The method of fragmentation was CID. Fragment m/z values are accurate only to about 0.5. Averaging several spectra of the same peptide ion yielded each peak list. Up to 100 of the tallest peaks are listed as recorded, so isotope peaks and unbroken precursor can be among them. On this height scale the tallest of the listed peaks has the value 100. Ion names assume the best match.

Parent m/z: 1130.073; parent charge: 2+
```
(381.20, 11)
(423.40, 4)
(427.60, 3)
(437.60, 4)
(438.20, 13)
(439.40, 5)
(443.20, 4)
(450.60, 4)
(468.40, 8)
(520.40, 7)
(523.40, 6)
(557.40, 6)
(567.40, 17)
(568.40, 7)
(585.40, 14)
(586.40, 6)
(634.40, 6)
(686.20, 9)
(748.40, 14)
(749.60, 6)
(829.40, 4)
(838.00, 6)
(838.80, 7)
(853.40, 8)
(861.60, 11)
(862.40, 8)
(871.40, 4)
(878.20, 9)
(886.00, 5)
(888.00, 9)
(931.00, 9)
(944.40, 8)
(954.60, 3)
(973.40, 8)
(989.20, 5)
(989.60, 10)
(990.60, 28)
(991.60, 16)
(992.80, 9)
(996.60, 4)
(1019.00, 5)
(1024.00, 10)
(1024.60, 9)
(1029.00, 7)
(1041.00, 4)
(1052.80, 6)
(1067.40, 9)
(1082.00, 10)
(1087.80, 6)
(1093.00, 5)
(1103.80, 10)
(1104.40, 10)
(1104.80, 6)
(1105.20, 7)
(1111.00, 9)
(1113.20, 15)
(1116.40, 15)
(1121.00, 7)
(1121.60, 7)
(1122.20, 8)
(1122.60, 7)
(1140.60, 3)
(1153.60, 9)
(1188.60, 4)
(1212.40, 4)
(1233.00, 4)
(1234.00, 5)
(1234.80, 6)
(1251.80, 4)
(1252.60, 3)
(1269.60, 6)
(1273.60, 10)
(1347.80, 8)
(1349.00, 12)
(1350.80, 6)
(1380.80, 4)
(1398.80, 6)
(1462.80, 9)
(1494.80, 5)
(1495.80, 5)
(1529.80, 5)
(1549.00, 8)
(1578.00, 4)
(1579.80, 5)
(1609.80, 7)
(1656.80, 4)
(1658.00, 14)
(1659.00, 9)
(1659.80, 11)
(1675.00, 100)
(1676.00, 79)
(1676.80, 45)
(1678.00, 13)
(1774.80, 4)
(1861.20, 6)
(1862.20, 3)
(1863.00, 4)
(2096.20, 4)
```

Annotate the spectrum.
mz,ion
520.40,y4
634.40,y5
748.40,y6
861.60,y7
990.60,y8
1103.80,y9
1347.80,y11
1462.80,y12
1578.00,y13
1675.00,y14
838.00,y14++
931.00,y16++
1024.00,y18++
585.40,b6
1269.60,b12
1398.80,b13
1656.80,y14-H2O
1658.00,y14-NH3
381.20,b4-H2O
468.40,b5-H2O
567.40,b6-H2O
1251.80,b12-H2O
1380.80,b13-H2O
2096.20,b19-NH3
557.40,a6
568.40,b6-H2O 13C
586.40,b6 13C
749.60,y6 13C
862.40,y7 13C
991.60,y8 13C
1659.00,y14-NH3 13C
1676.00,y14 13C

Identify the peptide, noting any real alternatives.
VLGESVPDDDEIELNNFLIK (0.99)

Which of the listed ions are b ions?
b6, b12 and b13.

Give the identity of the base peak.
m/z: 1675.00 | Ion: y14 | Description: the last 14 residues (PDDDEIELNNFLIK), charge 1+

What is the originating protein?
Interferon-induced GTP-binding protein MxC (mxc, Q6DKF0), residues 332 to 351.

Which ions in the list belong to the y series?
y4, y5, y6, y7, y8, y9, y11, y12, y13, y14, y16 and y18.